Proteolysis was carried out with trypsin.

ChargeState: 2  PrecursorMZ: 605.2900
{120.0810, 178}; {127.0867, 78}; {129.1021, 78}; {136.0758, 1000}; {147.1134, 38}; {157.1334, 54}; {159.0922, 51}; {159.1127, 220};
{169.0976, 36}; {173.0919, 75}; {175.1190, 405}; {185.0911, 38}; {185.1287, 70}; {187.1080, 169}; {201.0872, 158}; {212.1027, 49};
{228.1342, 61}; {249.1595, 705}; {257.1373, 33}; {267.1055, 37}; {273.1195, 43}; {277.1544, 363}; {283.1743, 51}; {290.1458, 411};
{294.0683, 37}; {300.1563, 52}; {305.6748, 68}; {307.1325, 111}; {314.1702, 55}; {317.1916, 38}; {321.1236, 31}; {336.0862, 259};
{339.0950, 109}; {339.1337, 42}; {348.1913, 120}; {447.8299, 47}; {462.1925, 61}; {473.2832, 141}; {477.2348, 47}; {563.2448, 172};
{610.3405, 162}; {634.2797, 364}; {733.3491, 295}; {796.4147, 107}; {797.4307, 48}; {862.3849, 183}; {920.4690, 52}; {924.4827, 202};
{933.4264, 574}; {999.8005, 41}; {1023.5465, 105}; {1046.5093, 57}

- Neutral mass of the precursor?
  Taking the proton mass 1.00728 off the m/z and then multiplying by 2 gives 1208.565 Da.

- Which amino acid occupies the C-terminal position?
  R, that is, arginine.

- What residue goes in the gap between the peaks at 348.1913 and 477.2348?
  The gap is 129.0435, which matches glutamate (E), residue mass 129.0426.

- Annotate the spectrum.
  136.08 [imm(Y)]; 249.16 [a2]; 933.43 [y9]; 290.15 [y2]; 175.12 [y1]; 634.28 [y6]; 277.15 [b2]; 733.35 [y7]; 862.38 [y8]; 563.24 [y5]; 201.09 [int(AE)]; 348.19 [b3]; 173.09 [int(AT)]; 185.13 [int(LA)]; 462.19 [y4]; 1046.51 [y10]; 314.17 [int(LAE)]; 157.13 [int(LA-CO)]; 300.16 [int(AEV)]; 477.23 [b4]; 273.12 [y2-NH3]

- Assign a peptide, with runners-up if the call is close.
  YLAEVATGDDR
Probability correct: 0.99
Looks chimeric with: SVVGAWHGVAAR (2+, m/z 605.33): 187.11 [b2]; 317.19 [y3]; 473.28 [y5]; 610.34 [y6]; 924.48 [y9]; 1023.55 [y10]